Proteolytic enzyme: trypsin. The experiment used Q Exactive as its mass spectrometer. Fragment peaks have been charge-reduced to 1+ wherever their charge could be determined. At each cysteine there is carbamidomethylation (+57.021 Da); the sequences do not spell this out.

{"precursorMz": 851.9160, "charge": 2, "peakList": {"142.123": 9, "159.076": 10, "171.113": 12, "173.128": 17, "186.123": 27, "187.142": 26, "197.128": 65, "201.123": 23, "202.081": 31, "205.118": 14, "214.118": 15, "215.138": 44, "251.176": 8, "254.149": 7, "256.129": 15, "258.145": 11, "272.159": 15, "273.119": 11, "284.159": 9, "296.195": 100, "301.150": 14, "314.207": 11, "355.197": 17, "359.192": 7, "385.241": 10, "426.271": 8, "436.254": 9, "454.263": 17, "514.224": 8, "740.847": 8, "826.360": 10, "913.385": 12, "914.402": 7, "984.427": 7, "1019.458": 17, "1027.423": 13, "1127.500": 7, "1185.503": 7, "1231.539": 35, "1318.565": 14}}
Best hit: SVVVSNDEENNELVR [0.45]
Observed mass: 1701.817 Da
Fragment matches:
* 1231.54 = y10
* 1318.57 = y11 +S
* 385.24 = b4
* 454.26 = b5-H2O